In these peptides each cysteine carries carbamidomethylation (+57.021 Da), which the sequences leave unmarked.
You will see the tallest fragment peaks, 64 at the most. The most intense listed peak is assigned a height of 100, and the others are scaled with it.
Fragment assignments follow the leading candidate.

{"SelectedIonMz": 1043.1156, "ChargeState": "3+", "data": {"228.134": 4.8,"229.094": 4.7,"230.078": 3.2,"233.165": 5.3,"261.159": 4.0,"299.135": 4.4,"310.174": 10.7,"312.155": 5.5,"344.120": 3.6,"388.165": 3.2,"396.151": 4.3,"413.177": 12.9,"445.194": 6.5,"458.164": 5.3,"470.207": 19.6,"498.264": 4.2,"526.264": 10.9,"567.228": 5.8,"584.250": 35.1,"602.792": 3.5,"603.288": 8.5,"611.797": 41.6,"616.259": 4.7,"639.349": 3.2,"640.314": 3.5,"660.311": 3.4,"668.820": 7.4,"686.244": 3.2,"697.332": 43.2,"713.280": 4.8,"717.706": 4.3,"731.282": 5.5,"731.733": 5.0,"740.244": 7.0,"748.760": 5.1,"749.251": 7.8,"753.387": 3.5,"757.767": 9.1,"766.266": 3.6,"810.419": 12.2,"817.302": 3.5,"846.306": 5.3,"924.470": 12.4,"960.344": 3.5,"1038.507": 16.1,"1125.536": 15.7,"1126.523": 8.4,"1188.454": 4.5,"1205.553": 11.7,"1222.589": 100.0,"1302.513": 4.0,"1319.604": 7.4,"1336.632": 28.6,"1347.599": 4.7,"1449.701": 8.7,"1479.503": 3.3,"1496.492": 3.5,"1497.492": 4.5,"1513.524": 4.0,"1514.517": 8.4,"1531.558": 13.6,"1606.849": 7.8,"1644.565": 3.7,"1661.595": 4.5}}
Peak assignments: LN internal at 228.13; NN internal at 229.09; ND internal at 230.08; FL-CO internal at 233.17; FL internal at 261.16; NPS internal at 299.14; y2 at 310.17; b3-H2O at 312.16; DNN internal at 344.12; LNC internal at 388.17; NPSN internal at 413.18; b4 at 445.19; DNNN internal at 458.16; y3 at 470.21; PSNNI internal at 526.26; y4-NH3 at 567.23; y4 at 584.25; y10-H2O++ at 602.79; y10-NH3++ at 603.29; y10++ at 611.80; b6 at 616.26; PSNNIL internal at 639.35; y11-NH3++ at 660.31; y11++ at 668.82; y5 at 697.33; b7-H2O at 713.28; b7 at 731.28; y6 at 810.42; b8 at 846.31; y7 at 924.47; b9 at 960.34; y8 at 1038.51; y9 at 1125.54; y9 isotope at 1126.52; b11 at 1188.45; y10-NH3 at 1205.55; y10 at 1222.59; y11-NH3 at 1319.60; y11 at 1336.63; y12 at 1449.70; b14-H2O at 1513.52; b14-NH3 at 1514.52; b14 at 1531.56; b15-NH3 at 1661.60
Leading candidate: ISEN[Deamidated]GNDDNNNNNDFLNPSNNILNCYK
Confidence: 95%
Mods: deamidation on N4
Chemical formula: C127H191N39O52S
Monoisotopic mass: 3126.3221 Da
Share of listed intensity explained: 85%
Neutral mass: 3126.325 Da

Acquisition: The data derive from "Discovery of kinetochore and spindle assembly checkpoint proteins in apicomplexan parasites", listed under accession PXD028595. organism=Plasmodium berghei anka. Sample conditions: strain: ANKA; extract: immunoprecipitation (on-bead digest). Mass spectrometer: Q Exactive HF.